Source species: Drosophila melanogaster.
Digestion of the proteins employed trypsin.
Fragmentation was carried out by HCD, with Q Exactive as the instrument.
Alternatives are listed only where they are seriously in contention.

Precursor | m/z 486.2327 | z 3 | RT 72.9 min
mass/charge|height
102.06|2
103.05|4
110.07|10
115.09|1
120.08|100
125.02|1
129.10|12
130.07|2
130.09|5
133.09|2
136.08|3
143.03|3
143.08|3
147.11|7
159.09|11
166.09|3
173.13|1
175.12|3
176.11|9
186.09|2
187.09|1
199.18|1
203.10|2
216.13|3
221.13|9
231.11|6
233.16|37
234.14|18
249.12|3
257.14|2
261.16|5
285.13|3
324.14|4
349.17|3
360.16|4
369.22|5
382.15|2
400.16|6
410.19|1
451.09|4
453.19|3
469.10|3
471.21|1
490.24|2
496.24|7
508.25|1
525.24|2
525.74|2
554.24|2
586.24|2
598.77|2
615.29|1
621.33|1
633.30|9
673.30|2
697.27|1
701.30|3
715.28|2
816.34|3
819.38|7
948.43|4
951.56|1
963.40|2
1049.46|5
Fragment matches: 147.11 -> y1; 234.14 -> y2; 349.17 -> y3; 496.24 -> y4; 633.30 -> y5; 819.38 -> y6; 410.19 -> y6++; 948.43 -> y7; 1049.46 -> y8; 525.24 -> y8++; 598.77 -> y9++; 261.16 -> b2; 129.10 -> y1-H2O; 130.09 -> y1-NH3; 216.13 -> y2-H2O; 166.09 -> y3-H2O++; 615.29 -> y5-H2O; 233.16 -> a2; 221.13 -> int(FT-CO); 231.11 -> int(FT-H2O); 249.12 -> int(FT); 257.14 -> int(HF-CO); 285.13 -> int(HF); 324.14 -> int(WH); 400.16 -> int(HFD); 453.19 -> int(EWH); 471.21 -> int(WHF); 554.24 -> int(TEWH); 102.06 -> imm E; 110.07 -> imm H; 120.08 -> imm F; 159.09 -> imm W
Match: FIFTEWHFDSK
Conf.: very high, 99%
Not ruled out: none in contention
Mods: none; Formula: C72H93N15O18; Calculated monoisotopic mass: 1455.6823 Da; Intensity explained: 79%; Protein's organism: Drosophila melanogaster; Observed mass: 1455.676 Da; Residues the ladder does not order: F1-I2